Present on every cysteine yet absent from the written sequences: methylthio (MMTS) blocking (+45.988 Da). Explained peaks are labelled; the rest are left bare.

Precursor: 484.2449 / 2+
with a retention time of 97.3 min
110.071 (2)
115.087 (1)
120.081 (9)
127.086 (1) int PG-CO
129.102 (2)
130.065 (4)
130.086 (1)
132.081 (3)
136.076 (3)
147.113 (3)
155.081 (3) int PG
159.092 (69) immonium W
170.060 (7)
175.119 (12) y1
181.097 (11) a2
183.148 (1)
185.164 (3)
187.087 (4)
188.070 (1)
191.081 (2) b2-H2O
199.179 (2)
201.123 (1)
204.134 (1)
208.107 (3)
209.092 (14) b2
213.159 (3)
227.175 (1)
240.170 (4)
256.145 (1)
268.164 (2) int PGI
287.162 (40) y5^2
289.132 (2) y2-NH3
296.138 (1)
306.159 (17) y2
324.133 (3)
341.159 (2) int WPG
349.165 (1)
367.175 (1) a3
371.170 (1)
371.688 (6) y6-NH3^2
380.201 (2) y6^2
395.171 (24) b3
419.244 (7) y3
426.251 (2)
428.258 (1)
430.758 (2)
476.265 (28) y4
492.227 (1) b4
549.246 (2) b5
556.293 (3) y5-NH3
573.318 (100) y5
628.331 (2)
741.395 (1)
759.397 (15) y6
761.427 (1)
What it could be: {"[Gln->pyro-Glu]-QPWPGIMR": "near certain, 99%"}
Modifications: cyclisation to pyroglutamate on the N-terminus
Molecular formula: C45H66N12O10S
Calculated monoisotopic mass: 966.4746 Da
Explained intensity: 83%
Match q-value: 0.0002
Protein match: Propionate--CoA ligase (Acss2, A0A8I6GJ11)
Location: 547-554
Taxon: Rattus norvegicus

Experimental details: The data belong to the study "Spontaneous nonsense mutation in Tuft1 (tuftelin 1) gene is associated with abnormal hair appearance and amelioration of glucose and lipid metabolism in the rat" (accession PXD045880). Source organism: Rattus norvegicus. The sample: strain: BXH6 recombinant inbred; material: liver; genotype: wild type. Proteolytic enzyme: trypsin. For these measurements the instrument was Orbitrap Exploris 480 and fragmentation was done by HCD.